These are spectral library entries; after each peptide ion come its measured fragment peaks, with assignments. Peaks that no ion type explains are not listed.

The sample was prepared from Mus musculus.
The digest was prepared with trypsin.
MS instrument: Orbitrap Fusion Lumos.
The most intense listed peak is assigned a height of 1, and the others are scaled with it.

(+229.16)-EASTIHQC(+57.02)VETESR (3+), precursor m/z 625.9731
110.07  0.69 (imm(H)),
112.09  0.03 (imm(R-NH3)),
158.09  0.07 (y1-NH3),
175.12  0.13 (y1),
213.09  0.03 (int. ET-H2O),
230.17  0.13 (tag ion),
231.10  0.03 (int. ET),
232.11  0.08 (int. C(+57.02)V-CO),
245.12  0.07 (y2-NH3),
260.11  0.03 (int. C(+57.02)V),
262.15  0.40 (y2),
266.12  0.11 (int. HQ),
289.10  0.05 (int. QC(+57.02)),
331.22  0.03 (a1),
359.21  0.13 (b1),
371.14  0.05 (int. C(+57.02)VE-H2O),
389.15  0.05 (int. C(+57.02)VE),
391.19  0.04 (y3),
402.26  0.04 (a2),
430.25  0.14 (b2),
489.29  0.05 (a3),
492.24  0.17 (y4),
495.72  0.05 (y8-H2O 2+),
517.28  0.34 (b3),
590.33  0.25 (a4),
600.32  0.38 (b4-H2O),
603.27  0.04 (y5-H2O),
618.33  1.00 (b4),
621.28  0.20 (y5),
703.42  0.26 (a5),
713.40  0.23 (b5-H2O),
720.35  0.21 (y6),
731.41  0.64 (b5),
840.48  0.06 (a6),
868.47  0.24 (b6),
880.38  0.44 (y7),
990.43  0.08 (y8-H2O),
991.41  0.22 (y8-NH3),
996.53  0.12 (b7),
1008.44  0.38 (y8),
1128.57  0.05 (a8),
1145.50  0.18 (y9),
1156.56  0.06 (b8)
Posterior probability: 99%

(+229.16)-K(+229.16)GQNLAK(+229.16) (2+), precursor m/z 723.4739
230.17  1.00 (tag ion),
359.25  0.02 (y1-NH3),
376.28  0.41 (y1),
429.30  0.02 (y2-H2O),
447.31  0.24 (y2),
500.32  0.09 (b5 2+),
535.84  0.06 (b6 2+),
559.43  0.14 (a1),
560.40  0.13 (y3),
587.43  0.36 (b1),
644.45  0.10 (b2),
657.41  0.03 (y4-NH3),
674.44  0.11 (y4),
744.51  0.07 (a3),
772.51  0.15 (b3),
785.47  0.02 (y5-NH3),
802.50  0.06 (y5),
858.56  0.07 (a4),
859.52  0.36 (y6),
886.55  0.42 (b4),
971.64  0.16 (a5),
999.63  0.22 (b5),
1042.68  0.06 (a6),
1070.67  0.22 (b6)
Posterior probability: 99%

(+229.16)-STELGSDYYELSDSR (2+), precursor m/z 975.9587
136.08  0.26 (imm(Y)),
158.09  0.08 (y1-NH3),
175.12  0.20 (y1),
230.17  0.43 (tag ion),
245.12  0.10 (y2-NH3),
262.15  1.00 (y2),
289.21  0.19 (a1),
317.20  0.13 (b1),
390.25  0.07 (a2),
418.25  0.13 (b2),
519.30  0.16 (a3),
529.28  0.07 (b3-H2O),
547.29  0.39 (b3),
577.29  0.15 (y5),
660.38  0.21 (b4),
717.40  0.08 (b5),
919.46  0.46 (b7),
1032.46  0.29 (y8),
1082.52  0.11 (b8),
1404.62  0.09 (y12)
Posterior probability: 99%

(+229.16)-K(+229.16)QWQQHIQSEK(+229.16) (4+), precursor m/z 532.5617
101.07  0.03 (imm(Q)),
110.07  0.35 (imm(H)),
230.17  0.23 (tag ion),
242.15  0.03 (int. IQ),
294.22  0.02 (b1 2+),
376.28  0.24 (y1),
487.31  0.03 (y2-H2O),
505.32  0.13 (y2),
574.34  0.02 (y3-H2O),
587.43  0.03 (b1),
592.35  0.50 (y3),
687.49  0.03 (a2),
702.40  0.18 (y4-H2O),
715.49  0.11 (b2),
720.41  0.39 (y4),
768.44  0.02 (b8 2+),
833.49  0.11 (y5),
873.57  0.12 (a3),
901.57  0.16 (b3),
970.55  0.02 (y6),
1001.63  0.21 (a4),
1029.62  0.56 (b4),
1064.12  0.05 (precursor 2+),
1129.69  0.32 (a5),
1157.68  1.00 (b5),
1266.75  0.47 (a6),
1277.72  0.02 (b6-NH3),
1294.74  0.33 (b6),
1379.83  0.04 (a7),
1407.82  0.02 (b7),
1535.88  0.02 (b8)
Posterior probability: 99%